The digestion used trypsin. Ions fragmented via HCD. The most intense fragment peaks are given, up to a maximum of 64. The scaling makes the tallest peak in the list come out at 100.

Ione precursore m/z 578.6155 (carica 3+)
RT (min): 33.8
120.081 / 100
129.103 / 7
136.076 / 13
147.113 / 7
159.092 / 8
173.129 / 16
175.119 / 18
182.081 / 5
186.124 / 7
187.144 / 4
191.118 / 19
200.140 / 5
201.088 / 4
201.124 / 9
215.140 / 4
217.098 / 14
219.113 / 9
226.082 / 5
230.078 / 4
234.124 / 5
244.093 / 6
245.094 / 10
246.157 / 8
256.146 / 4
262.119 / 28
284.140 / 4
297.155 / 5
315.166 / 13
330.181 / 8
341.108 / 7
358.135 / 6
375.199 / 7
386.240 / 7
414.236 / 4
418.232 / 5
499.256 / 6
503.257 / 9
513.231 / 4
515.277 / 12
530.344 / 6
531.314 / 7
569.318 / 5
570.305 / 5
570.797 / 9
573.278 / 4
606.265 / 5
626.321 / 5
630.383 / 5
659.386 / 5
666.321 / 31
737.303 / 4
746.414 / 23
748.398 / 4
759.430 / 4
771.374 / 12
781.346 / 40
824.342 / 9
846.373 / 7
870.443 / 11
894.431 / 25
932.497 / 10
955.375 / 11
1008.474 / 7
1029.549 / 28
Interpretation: FGRPDASDEEVIEAAK - fairly confident, 90%
PTMs: none
Molecular formula: C74H116N20O28
Theoretical neutral mass: 1732.8268 Da
Intensity explained: 23%
Bond coverage: 7 of 15
Measured neutral mass: 1732.825 Da
Order taken from the database: F1-D5, A6-D8, E13-A15
Ions assigned:
  120.081 imm. F
  201.124 y2-17
  846.373 b8
  129.103 y1-18
  147.113 y1
  531.314 y5
  630.383 y6
  200.140 y2-18
  418.232 y4
  759.430 y7
  573.278 b5
Likely also present: FAENDQPWSENIKR, 3+, precursor 578.61. Ions: y1 175.119, b2 219.113, y4 530.344, y5 659.386, y6 746.414, y7 932.497, y8 1029.549